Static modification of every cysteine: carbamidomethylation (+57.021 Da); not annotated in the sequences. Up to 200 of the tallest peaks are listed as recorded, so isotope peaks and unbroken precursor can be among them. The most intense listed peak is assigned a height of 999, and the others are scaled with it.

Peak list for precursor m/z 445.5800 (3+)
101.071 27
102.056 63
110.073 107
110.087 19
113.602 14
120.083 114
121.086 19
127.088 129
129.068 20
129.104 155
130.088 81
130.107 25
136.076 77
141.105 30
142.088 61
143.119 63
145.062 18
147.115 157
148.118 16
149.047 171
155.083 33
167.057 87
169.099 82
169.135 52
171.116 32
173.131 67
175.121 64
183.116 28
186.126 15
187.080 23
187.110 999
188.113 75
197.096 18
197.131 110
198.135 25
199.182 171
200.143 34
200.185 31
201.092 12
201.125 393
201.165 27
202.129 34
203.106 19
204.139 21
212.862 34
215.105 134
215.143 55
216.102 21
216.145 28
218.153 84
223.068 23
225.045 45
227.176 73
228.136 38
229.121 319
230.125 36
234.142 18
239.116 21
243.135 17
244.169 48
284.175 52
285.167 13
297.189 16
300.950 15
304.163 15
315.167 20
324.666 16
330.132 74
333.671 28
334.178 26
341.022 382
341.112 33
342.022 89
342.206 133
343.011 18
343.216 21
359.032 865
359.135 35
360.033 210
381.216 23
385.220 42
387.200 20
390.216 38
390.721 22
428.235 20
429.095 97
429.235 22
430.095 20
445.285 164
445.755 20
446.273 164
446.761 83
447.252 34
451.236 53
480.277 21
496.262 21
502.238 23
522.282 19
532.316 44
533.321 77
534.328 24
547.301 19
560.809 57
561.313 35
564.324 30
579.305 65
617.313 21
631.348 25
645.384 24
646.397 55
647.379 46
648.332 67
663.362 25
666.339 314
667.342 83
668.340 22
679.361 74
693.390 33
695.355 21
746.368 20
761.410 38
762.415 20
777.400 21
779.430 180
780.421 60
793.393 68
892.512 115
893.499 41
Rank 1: DVDILISGHTHK
Confidence in the match: near certain, 99%
Other candidates: none
Molecular formula: C58H95N17O19; Monoisotopic mass: 1333.6990 Da; Precursor error: +14.3 ppm; Intensity explained: 34%; Bond coverage: 10 of 11; Species: Homo sapiens; Peptide ends: one end was not made by the enzyme
Peak labels: 147.115 is y1 | 284.175 is y2 | 385.220 is y3 | 522.282 is y4 | 579.305 is y5 | 666.339 is y6 | 333.671 is y6++ | 779.430 is y7 | 390.216 is y7++ | 892.512 is y8 | 560.809 is y10++ | 215.105 is b2 | 330.132 is b3 | 129.104 is y1-H2O | 130.088 is y1-NH3 | 648.332 is y6-H2O | 324.666 is y6-H2O++ | 761.410 is y7-H2O | 381.216 is y7-H2O++ | 197.096 is b2-H2O | 187.110 is a2 | 342.206 is internal DIL | 110.073 is imm(H) | 130.107 is y1-H2O isotope | 148.118 is y1 isotope | 188.113 is a2 isotope | 390.721 is y7++ isotope | 561.313 is y10++ isotope | 667.342 is y6 isotope | 668.340 is y6 2nd isotope | 762.415 is y7-H2O isotope

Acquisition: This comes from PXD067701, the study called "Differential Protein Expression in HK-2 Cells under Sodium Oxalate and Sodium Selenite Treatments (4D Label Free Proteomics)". Organism of origin: Homo sapiens. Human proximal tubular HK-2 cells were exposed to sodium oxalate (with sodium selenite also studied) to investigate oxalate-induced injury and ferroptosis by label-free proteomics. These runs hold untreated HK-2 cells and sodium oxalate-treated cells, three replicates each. Sample conditions: strain: HK-2; material: cells; treatment: sodium oxalate. Proteins were subjected to digestion with trypsin. MS instrument: Q Exactive | fragmentation: HCD.